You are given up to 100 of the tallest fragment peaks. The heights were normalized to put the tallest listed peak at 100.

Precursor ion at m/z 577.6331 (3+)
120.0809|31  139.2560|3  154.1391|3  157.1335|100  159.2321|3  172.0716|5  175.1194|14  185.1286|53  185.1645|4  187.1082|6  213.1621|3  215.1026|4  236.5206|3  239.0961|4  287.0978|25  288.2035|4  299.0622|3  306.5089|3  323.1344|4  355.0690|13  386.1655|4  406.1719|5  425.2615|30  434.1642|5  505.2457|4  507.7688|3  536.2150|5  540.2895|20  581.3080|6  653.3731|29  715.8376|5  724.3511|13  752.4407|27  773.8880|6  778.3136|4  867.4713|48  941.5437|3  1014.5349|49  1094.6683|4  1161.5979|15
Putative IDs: {"ALVDGNFFDVLDHLR": 0.99}
PTMs: none; Formula: C79H119N21O23; Error: -0.7 ppm; Intensity explained: 89%; Cleavages seen: 11 of 14; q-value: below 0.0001; Protein match: Putative transcriptional regulator, XRE family (Pden_1093, A1B107); Location: 83-97; Observed mass: 1729.877 Da; Stretches of unproven order: A1-L2, D4-N6
Peaks accounted for: 175.1194 -> y1, 288.2035 -> y2, 425.2615 -> y3, 540.2895 -> y4, 653.3731 -> y5, 752.4407 -> y6, 867.4713 -> y7, 1014.5349 -> y8, 507.7688 -> y8++, 1161.5979 -> y9, 581.3080 -> y9++, 724.3511 -> y12++, 773.8880 -> y13++, 185.1286 -> b2, 715.8376 -> y12-NH3++, 157.1335 -> a2, 172.0716 -> int GN, 185.1645 -> int LV-CO, 187.1082 -> int VD-CO, 213.1621 -> int LV, 215.1026 -> int VD, 287.0978 -> int DGN, 386.1655 -> int VDGN, 434.1642 -> int DGNF, 120.0809 -> immonium F

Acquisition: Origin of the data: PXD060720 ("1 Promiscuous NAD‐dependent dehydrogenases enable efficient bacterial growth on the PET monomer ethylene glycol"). The sample was prepared from Paracoccus denitrificans SD1. The sample: material: cells. Digestion enzyme: trypsin. Instrument used: Orbitrap Exploris 480. Fragmentation used: HCD.